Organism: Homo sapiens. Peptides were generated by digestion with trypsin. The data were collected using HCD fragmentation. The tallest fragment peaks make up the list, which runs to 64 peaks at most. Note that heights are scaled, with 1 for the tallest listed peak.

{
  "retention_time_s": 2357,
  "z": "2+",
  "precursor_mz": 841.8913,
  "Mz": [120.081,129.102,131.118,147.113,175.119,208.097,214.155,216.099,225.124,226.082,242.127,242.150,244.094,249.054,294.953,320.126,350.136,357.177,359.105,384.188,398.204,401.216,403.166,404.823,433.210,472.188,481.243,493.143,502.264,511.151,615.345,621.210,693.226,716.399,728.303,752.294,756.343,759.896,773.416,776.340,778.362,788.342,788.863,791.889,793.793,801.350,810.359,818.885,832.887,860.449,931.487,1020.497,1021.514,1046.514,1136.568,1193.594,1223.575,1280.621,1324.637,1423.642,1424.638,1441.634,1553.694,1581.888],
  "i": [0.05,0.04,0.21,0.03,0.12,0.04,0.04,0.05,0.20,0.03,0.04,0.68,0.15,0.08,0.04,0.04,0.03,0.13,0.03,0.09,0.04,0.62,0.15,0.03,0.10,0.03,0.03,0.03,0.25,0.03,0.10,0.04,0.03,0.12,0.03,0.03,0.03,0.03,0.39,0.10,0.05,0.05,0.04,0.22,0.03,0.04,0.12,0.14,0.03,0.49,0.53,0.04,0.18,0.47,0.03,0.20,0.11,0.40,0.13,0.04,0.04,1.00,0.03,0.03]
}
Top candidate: IQ(+0.98)C(+57.02)SFDASGTLTPER (0.99)
Formula: C70H111N19O27S
Explained intensity: 51%
Protein: Olfactomedin-like protein 3 (OLFML3, Q9NRN5)
Species: Homo sapiens
Stretches of unproven order: I1-C3, P13-E14
Peaks accounted for: 401.22: y3 | 931.49: y9 | 860.45: y8 | 1046.51: y10 | 1280.62: y12 | 773.42: y7 | 502.26: y4 | 1193.59: y11 | 225.12: b2-H2O | 403.17: b3 | 175.12: y1 | 716.40: y6 | 615.35: y5 | 776.34: y14-H2O++ | 384.19: y3-NH3 | 216.10: int. ASG | 120.08: Imm-F | 472.19: b4-H2O | 752.29: b6 | 832.89: precursor-H2O++ | 350.14: int. SFD